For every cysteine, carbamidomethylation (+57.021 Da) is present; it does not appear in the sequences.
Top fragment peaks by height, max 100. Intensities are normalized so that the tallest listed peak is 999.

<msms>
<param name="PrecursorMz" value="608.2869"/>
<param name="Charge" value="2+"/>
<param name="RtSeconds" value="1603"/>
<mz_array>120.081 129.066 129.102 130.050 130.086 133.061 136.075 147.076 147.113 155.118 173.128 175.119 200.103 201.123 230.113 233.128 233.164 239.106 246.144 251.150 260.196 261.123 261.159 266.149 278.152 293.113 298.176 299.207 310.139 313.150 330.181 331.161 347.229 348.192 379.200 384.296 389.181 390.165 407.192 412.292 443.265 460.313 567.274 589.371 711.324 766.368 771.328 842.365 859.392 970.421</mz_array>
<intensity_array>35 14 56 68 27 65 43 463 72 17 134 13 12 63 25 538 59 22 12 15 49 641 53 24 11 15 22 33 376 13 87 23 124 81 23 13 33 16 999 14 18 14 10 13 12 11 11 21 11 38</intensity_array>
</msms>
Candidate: AGAVMHSGMQIN
Reliability: 75%
Close rivals: something unlisted (25%)
Precursor neutral mass: 1214.559 Da
Ion assignments:
129.066 → b2
133.061 → y1
200.103 → b3
246.144 → y2
567.274 → b6
711.324 → b8
842.365 → b9
970.421 → b10

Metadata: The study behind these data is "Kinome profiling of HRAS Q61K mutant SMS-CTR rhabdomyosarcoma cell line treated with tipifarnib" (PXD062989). The sample comes from Homo sapiens. Conditions of this sample: strain: SMS-CTR; material: rhabdomyosarcoma cell line; genotype: HRAS Q61K mutant; extract: multiplexed kinase inhibitor bead enrichment. The proteins were cleaved with trypsin. The instrument in this experiment was Q Exactive HF; ions were fragmented by HCD.